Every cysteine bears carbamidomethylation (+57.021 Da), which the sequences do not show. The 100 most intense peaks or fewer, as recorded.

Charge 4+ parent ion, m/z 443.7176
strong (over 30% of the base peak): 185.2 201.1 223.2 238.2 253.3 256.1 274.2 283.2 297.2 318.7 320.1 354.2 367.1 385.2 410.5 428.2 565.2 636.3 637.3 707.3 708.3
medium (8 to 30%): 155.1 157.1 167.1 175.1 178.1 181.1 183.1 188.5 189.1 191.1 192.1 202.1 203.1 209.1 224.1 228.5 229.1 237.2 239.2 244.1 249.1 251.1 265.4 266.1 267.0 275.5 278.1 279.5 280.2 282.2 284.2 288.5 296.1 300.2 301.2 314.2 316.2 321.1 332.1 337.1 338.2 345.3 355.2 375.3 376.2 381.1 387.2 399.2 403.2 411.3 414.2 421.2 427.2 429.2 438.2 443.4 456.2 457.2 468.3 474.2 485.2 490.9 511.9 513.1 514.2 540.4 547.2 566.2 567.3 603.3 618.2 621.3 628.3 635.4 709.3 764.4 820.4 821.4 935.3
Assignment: K(+8)HEAFESDLAAHQDR(+10)
Posterior probability: 0.99
Mods: a heavy SILAC label on K1 and a heavy SILAC label on R15; Explained intensity: 39%; Observed mass: 1770.841 Da
Peaks accounted for: y1 185.2; y2 300.2; y3 428.2; y4 565.2; y5 636.3; y6 707.3; y6^2 354.2; y9^2 511.9; b3 403.2; b4 474.2; b5 621.3; y1-H2O 167.1; y4-H2O 547.2; b2-H2O 256.1; b3-H2O 385.2; b4-H2O 456.2; b5-H2O 603.3; b2 or y7^3 274.2; y7 or b7-NH3 820.4; y3 iso1 429.2; y4 iso1 566.2; y5 iso1 637.3; y6 iso1 708.3

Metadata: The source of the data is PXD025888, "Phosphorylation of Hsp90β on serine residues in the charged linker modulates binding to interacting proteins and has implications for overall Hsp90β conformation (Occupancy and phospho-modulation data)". The sample derives from Homo sapiens. Instrument = Orbitrap Fusion. Low-resolution MS/MS; allow 0.5 m/z on fragment masses.